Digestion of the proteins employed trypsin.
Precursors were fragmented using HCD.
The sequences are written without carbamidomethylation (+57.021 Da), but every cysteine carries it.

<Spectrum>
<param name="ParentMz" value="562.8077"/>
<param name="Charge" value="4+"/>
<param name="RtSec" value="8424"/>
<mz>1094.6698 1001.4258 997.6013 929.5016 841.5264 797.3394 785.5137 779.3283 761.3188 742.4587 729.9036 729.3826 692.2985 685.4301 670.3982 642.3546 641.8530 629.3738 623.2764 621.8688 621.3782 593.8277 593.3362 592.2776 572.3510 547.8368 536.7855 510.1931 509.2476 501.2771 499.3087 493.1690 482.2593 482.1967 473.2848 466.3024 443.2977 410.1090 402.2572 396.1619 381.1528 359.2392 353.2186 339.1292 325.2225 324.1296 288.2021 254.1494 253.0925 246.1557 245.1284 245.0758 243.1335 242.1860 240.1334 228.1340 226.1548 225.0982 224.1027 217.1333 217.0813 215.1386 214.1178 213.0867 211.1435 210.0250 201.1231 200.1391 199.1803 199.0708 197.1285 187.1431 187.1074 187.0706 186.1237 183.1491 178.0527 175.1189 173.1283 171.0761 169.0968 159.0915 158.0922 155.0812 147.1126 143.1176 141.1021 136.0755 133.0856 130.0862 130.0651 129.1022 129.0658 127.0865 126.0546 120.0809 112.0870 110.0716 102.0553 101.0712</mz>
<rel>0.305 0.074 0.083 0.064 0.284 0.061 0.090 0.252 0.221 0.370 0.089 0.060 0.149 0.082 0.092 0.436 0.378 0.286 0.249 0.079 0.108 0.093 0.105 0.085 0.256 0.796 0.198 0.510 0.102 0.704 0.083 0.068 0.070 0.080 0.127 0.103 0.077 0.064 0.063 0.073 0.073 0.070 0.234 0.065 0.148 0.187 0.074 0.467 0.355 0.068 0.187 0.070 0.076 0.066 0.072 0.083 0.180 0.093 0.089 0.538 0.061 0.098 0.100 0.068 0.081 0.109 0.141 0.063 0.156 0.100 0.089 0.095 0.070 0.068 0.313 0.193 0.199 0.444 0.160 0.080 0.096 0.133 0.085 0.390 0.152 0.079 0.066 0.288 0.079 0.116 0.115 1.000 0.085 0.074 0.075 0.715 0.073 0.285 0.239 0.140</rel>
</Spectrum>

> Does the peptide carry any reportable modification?
No modification to report.

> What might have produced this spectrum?
DHAGEISSLPFPGVVLKPAASR
Chance of being right: 99%

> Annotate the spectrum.
m/z 175.12: y1+
m/z 501.28: y5+
m/z 629.37: y6+
m/z 742.46: y7+
m/z 841.53: y8+
m/z 997.60: y10+
m/z 499.31: y10++
m/z 1094.67: y11+
m/z 547.84: y11++
m/z 621.38: y12++
m/z 642.35: y19+++
m/z 253.09: b2+
m/z 324.13: b3+
m/z 381.15: b4+
m/z 510.19: b5+
m/z 623.28: b6+
m/z 797.34: b8+
m/z 158.09: y1-NH3+
m/z 245.13: y2-NH3+
m/z 692.30: b7-H2O+
m/z 779.33: b8-H2O+
m/z 225.10: a2+
m/z 482.20: a5+
m/z 101.07: int AG-CO
m/z 127.09: int PG-CO
m/z 129.07: int AG
m/z 141.10: int PA-CO
m/z 155.08: int PG
m/z 169.10: int PA
m/z 173.13: int IS-CO
m/z 183.15: int LP-CO
m/z 187.07: int GE
m/z 201.12: int IS
m/z 211.14: int LP
m/z 215.14: int EI-CO
m/z 226.15: int KP
m/z 240.13: int PAA
m/z 242.19: int LK
m/z 243.13: int EI
m/z 254.15: int PGV
m/z 353.22: int PGVV
m/z 466.30: int PGVVL
m/z 102.06: imm. E
m/z 110.07: imm. H
m/z 112.09: imm. R-NH3
m/z 120.08: imm. F

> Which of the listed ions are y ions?
y1, y5, y6, y7, y8, y10, y11, y12 and y19.

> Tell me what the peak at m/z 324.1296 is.
m/z 324.1296 is identified as b3+, representing the first 3 residues (DHA), charge 1+.